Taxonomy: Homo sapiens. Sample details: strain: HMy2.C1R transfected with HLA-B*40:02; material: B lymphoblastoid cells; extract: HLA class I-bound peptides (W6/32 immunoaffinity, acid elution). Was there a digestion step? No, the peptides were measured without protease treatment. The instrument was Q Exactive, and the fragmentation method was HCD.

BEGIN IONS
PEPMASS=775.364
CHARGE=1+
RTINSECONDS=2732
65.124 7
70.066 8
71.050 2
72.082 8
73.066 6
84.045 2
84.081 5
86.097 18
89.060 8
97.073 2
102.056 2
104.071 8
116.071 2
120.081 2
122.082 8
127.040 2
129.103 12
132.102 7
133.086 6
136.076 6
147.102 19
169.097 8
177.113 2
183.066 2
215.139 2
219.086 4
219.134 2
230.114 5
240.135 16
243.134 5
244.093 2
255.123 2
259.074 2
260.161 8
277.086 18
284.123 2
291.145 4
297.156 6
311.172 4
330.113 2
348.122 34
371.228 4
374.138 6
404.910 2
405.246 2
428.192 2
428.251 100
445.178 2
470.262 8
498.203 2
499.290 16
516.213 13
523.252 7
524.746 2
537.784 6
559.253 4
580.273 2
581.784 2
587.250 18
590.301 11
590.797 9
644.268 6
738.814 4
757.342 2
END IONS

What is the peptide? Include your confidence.
  M[Oxidation]EAPAAGL	95%

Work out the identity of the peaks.
m/z 132.102: y1
m/z 260.161: y3
m/z 428.251: y5
m/z 499.290: y6
m/z 277.086: b2
m/z 348.122: b3
m/z 445.178: b4
m/z 516.213: b5
m/z 587.250: b6
m/z 644.268: b7
m/z 284.123: b3-CH4SO
m/z 498.203: b5-H2O
m/z 523.252: b6-CH4SO
m/z 580.273: b7-CH4SO
m/z 559.253: a6
m/z 169.097: internal AP
m/z 240.135: internal APA
m/z 297.156: internal PAAG
m/z 311.172: internal APAA
m/z 70.066: immonium P
m/z 84.045: immonium E-H2O
m/z 86.097: immonium L/I
m/z 102.056: immonium E

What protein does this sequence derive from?
Dolichyl-diphosphooligosaccharide--protein glycosyltransferase subunit 1 (RPN1, P04843), residues 1 to 8.

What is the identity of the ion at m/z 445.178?
The annotation at m/z 445.178 is b4, which stands for the first 4 residues (MEAP), charge 1+.